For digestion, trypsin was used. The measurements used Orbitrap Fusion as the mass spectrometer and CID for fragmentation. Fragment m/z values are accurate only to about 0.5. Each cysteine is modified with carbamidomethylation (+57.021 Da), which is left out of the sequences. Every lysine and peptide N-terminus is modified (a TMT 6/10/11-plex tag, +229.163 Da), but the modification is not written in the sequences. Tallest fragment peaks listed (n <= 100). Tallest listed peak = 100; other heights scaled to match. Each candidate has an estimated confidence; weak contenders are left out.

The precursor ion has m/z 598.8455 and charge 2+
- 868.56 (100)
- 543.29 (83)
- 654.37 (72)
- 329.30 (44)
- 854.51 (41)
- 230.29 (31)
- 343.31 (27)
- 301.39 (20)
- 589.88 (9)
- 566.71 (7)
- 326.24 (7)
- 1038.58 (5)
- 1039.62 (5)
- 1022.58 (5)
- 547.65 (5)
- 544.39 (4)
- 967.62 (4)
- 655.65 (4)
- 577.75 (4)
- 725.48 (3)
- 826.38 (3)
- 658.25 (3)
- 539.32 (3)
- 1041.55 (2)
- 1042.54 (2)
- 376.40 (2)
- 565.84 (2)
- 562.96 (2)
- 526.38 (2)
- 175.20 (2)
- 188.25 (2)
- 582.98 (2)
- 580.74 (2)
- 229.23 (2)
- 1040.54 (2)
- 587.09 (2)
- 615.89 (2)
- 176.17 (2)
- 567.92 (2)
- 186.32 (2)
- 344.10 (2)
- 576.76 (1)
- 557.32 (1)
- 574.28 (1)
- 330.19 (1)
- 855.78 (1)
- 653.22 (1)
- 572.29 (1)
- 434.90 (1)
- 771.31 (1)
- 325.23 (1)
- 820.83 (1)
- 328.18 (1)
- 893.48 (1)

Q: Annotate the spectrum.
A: 343.31 [y3], 543.29 [y5], 658.25 [y6], 868.56 [y8], 329.30 [b1], 539.32 [b3], 654.37 [b4], 725.48 [b5], 854.51 [b6], 1022.58 [b8], 326.24 [y3-NH3], 526.38 [y5-NH3], 301.39 [a1], 589.88 [p-H2O++], 544.39 [y5 isotope]

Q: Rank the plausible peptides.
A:
1. VPLDAEPAR, probability 99%

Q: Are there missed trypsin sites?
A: None present.

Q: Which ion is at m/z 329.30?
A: m/z 329.30 is identified as b1, representing the first residue (V), charge 1+.

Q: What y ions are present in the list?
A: y3, y5, y6 and y8.

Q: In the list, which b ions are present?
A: b1, b3, b4, b5, b6 and b8.